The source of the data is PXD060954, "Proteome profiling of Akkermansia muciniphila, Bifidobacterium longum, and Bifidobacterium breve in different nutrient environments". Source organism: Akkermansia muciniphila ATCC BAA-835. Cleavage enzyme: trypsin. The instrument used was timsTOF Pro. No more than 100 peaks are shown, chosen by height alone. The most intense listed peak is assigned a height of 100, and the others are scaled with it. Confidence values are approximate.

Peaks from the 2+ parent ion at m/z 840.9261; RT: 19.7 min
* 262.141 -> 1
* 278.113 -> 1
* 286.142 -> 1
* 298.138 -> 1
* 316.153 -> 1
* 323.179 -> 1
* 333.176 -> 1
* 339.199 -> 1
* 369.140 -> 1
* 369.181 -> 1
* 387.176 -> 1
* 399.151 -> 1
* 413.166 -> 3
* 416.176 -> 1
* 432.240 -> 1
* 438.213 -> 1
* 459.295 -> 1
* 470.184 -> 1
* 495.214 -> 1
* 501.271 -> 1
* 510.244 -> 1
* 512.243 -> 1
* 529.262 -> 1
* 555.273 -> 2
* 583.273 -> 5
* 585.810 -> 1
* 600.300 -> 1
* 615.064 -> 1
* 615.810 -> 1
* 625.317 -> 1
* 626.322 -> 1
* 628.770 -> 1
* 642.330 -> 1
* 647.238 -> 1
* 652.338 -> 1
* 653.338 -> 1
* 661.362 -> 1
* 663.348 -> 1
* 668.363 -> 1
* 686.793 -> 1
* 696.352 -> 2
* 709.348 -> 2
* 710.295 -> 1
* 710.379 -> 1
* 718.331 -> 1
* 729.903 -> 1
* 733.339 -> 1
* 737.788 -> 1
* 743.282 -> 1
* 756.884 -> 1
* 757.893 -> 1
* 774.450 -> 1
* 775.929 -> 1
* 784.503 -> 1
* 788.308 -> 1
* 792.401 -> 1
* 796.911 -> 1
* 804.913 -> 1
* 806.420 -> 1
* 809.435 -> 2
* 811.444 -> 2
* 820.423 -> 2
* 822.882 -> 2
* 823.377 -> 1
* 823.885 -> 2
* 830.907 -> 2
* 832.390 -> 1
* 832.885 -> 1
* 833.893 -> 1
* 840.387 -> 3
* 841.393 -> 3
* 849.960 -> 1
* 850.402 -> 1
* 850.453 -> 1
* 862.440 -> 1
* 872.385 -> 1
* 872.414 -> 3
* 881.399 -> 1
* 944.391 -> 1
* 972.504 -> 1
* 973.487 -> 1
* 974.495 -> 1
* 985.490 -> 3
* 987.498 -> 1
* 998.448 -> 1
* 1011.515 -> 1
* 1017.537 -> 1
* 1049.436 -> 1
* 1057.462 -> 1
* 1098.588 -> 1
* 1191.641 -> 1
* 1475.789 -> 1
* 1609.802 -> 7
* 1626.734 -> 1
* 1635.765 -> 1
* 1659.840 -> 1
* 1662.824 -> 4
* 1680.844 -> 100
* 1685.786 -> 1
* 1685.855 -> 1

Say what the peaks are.
ion	m/z
precursor	1680.844
y15	1609.802
b6	583.273
y8	872.414
y9	985.490
b4	413.166
b7	696.352
b8	809.435
a6	555.273
y7	709.348
y3	333.176
y10	1098.588
y6	652.338
b5	470.184
b3	298.138
y14^2	756.884
y6 M+1	653.338
a7	668.363
y2	262.141
y4	432.240
b9	972.504
b10-H2O	1011.515
b8-NH3	792.401
y3-NH3	316.153

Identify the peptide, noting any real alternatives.
1. APEN(+0.98)GILLYGGYVADK (prob. 95%)

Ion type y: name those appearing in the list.
y2, y3, y4, y6, y7, y8, y9, y10, y14 and y15.

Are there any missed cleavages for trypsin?
Count: 0.

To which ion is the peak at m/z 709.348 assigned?
The peak at m/z 709.348 belongs to y7, i.e. the last 7 residues (GGYVADK), charge 1+.